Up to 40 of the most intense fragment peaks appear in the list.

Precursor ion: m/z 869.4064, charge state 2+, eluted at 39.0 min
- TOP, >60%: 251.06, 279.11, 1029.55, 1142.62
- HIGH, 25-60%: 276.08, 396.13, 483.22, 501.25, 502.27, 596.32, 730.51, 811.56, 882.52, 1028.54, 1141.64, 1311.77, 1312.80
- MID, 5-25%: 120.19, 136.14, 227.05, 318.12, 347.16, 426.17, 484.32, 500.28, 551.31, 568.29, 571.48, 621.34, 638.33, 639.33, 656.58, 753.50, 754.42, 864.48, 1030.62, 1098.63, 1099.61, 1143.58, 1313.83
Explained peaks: y2 = 276.08, y5 = 639.33, y6 = 754.42, y7 = 882.52, y8 = 1029.55, y9 = 1142.62, y11 = 1312.80, y12^2 = 730.51, b2 = 279.11, b3 = 426.17, b4 = 483.22, b5 = 596.32, b9 = 1099.61, y5-H2O = 621.34, y7-H2O = 864.48, a2 = 251.06, a5 = 568.29, immonium F = 120.19, immonium Y = 136.14, y8 iso1 = 1030.62, y9 iso1 = 1143.58, y11 iso1 = 1313.83
Plausible peptides: {"DYFGLLFQDHPEQ[+0.9840]K": "fairly high"}
Elemental formula: C81H112N18O25
Theoretical neutral mass: 1736.8046 Da
Mass error: -3.7 ppm
Share of listed intensity explained: 61%
Protein's organism: Mus musculus
Residues the ladder does not order: D1-Y2, H10-E12, Q13-K14

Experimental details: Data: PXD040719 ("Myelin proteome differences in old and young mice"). Derived from Mus musculus. enzyme=trypsin. The spectra come from Orbitrap Fusion Lumos, and fragmentation was by HCD. Fragment masses are of low resolution, good to about 0.5 m/z.